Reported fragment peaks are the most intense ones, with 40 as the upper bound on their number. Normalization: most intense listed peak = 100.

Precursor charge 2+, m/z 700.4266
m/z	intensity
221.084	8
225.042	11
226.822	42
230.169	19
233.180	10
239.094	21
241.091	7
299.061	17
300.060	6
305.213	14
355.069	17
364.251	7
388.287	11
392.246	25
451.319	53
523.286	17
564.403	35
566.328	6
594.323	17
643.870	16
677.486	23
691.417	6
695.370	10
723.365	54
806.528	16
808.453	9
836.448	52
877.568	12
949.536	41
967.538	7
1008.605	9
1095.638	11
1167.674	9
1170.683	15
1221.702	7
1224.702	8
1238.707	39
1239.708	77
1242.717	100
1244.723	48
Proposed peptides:
#1 (tmtpro)-SMAELLK(tmtpro) - very high
Elemental formula: C50[13C]14H112N10[15N]4O17S
Calculated monoisotopic mass: 1398.8402 Da
Precursor error: -1.1 ppm
Explained intensity: 44%
Cleavages seen: 6 of 6
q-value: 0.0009
Organism: Bdellovibrio bacteriovorus
Stretches of unproven order: none
Annotated peaks: y1+ at 451.319, y2+ at 564.403, y3+ at 677.486, y4+ at 806.528, y5+ at 877.568, y6+ at 1008.605, b1+ at 392.246, b2+ at 523.286, b3+ at 594.323, b4+ at 723.365, b5+ at 836.448, b6+ at 949.536, a1+ at 364.251, a3+ at 566.328, a4+ at 695.370, a5+ at 808.453, p-H2O++ at 691.417, cleaved tag at 305.213

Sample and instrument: Source organism: Bdellovibrio bacteriovorus HD100. Sample conditions: strain: HD100 and K-12 MG1655; material: cell pellet; genotype: wild type; medium: Ca/HEPES buffer. Protein cleavage by trypsin. These spectra were measured on Orbitrap Fusion Lumos.